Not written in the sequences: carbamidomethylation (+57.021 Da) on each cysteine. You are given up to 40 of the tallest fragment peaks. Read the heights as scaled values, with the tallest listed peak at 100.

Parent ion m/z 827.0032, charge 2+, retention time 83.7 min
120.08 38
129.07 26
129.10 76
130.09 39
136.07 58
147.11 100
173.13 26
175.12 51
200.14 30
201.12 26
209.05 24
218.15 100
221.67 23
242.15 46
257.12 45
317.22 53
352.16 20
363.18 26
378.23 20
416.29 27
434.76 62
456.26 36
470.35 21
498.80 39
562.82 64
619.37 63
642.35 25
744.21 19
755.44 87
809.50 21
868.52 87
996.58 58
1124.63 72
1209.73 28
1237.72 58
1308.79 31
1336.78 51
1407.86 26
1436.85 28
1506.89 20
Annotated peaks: 147.11 [y(1) +K], 218.15 [y(2) +A], 317.22 [y(3) +V], 416.29 [y(4) +V], 456.26 [b(4)], 642.35 [b(6) +VS], 755.44 [b(7) +L], 378.23 [b(7)²⁺], 868.52 [b(8) +L], 434.76 [b(8)²⁺], 996.58 [b(9) +Q], 498.80 [b(9)²⁺], 1124.63 [b(10) +Q], 562.82 [b(10)²⁺], 1237.72 [b(11) +L], 619.37 [b(11)²⁺], 1336.78 [b(12) +V], 1506.89 [b(14) +VA], 129.10 [y(1)-H2O], 130.09 [y(1)-NH3], 200.14 [y(2)-H2O], 201.12 [y(2)-NH3], 1407.86 [y(13)-H2O], 1209.73 [a(11)], 1308.79 [a(12)], 242.15 [int. LQ], 257.12 [int. QQ]
Leading candidate: ARLDVSLLQQLVVAK (near certain)
Modifications: none
Formula: C74H133N21O21
Monoisotopic mass: 1651.9985 Da
Mass error: -4.0 ppm
Stretches of unproven order: A1-D4, V5-S6

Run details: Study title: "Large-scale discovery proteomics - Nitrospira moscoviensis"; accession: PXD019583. The biological source of the sample is Nitrospira moscoviensis. Experimental condition: run type: fraction series; strain: M-1; genome: NZ_CP011801.1; material: cells; medium: NOB mineral salts medium with nitrite; setting: membrane bioreactor, steady state; extract: soluble protein fraction, high pH reversed-phase fractionated; fraction: high pH fraction 8. Proteins were digested with trypsin. Instrument | Q Exactive.